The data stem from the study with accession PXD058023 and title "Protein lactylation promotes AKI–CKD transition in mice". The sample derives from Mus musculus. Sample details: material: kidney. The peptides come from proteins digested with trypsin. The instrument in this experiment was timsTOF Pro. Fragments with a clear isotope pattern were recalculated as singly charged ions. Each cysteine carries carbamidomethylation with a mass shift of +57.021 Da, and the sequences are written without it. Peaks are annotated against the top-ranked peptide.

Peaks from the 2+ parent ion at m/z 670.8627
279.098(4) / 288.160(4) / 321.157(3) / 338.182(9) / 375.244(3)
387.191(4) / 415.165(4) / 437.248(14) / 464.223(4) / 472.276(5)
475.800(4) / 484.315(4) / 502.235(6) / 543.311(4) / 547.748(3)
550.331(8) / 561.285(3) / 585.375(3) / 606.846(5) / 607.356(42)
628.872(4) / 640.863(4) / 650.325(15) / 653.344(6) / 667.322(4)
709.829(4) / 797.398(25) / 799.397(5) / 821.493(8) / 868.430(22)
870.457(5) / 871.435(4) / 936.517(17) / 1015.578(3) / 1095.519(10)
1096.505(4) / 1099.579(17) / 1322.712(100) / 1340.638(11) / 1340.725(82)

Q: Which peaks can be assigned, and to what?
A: y2 +YR (338.182); y3 +V (437.248); y4 +L (550.331); y5 +G (607.356); y6 +K[+86.0368] (821.493); y7 +D (936.517); y8 +Y (1099.579); y9++ +L (606.846); y2-NH3 (321.157); b4-H2O (502.235); b6-H2O++ (387.191); precursor (1340.725); internal K[+86.0368]GLV (484.315)

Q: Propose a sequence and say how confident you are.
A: QLYDK[+86.0368]GLVYR (90%)